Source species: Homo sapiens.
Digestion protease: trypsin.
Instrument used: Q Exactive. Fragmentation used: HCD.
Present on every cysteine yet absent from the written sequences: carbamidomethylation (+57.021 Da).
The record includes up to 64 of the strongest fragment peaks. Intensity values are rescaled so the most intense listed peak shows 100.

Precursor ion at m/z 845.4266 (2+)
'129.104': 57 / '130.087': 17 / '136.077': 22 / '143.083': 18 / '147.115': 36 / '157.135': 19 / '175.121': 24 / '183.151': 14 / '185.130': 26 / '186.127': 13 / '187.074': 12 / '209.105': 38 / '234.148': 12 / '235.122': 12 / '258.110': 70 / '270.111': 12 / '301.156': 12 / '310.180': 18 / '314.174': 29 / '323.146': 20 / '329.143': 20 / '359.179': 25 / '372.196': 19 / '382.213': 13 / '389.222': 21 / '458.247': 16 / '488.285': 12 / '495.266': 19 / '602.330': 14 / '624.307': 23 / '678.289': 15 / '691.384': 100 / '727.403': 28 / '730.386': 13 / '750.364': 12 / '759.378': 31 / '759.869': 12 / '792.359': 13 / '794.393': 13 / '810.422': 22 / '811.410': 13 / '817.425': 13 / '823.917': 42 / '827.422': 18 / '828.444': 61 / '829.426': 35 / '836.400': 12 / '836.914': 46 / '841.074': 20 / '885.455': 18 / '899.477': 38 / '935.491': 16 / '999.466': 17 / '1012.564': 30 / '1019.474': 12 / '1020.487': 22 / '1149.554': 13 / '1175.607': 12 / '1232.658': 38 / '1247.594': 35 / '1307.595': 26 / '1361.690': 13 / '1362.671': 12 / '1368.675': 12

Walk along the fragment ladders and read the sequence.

At charge 2+, a precursor m/z of 845.4266 gives a neutral mass of 1688.839 Da.

y-ion series, C-terminus onward, starting at 19.018 (water plus a proton):
y1 147.115: +128.097 = K
y2 310.180: +163.065 = Y
y4 495.266: +185.086 = a gap, perhaps A + N, or G + Q
y6 691.384: +196.118 = a gap, perhaps P + V
y7 828.444: +137.060 = H
y8 899.477: +71.033 = A
y9 1012.564: +113.087 = L/I
y11 1232.658: +220.094 = a gap, perhaps G + Y
y12 1361.690: +129.032 = E
How far from the last y ion to MH+? 328.16 = a gap, not read here

Start at 1.007 (a proton) and follow the b series from the N-terminus:
b2 143.083: +142.076 = possibly A + A
b3 258.110: +115.027 = D
b4 329.143: +71.033 = A
b ion 678.289: +349.146 = a gap, perhaps W + Y
b ion 999.466: +321.177 = a gap, not read here

That gives [142.076 Da]DAE[220.094 Da]LAH[196.118 Da][185.086 Da]YK; these steps do not settle the rest. Each L may be isoleucine.

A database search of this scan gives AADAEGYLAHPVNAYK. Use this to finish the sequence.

142.076 = AA (calculated 142.074)
220.094 = GY (calculated 220.085)
196.118 = PV (calculated 196.121)
185.086 = NA (calculated 185.080)
Its calculated mass is 1688.816 Da, and the precursor gives 1688.839.

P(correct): 99%
Explained peaks: y1-H2O 129.104, y1-NH3 130.087, Imm-Y 136.077, b2 143.083, y1 147.115, b3 258.110, a4 301.156, y2 310.180, b4 329.143, int PVNA 382.213, y4 495.266, b7 678.289, y6 691.384, y7-NH3 811.410, y7 828.444, precursor-H2O++ 836.400, precursor-NH3++ 836.914, y8 899.477, b10 999.466, y9 1012.564, y10 1175.607, y11 1232.658, y12 1361.690, b14-H2O 1362.671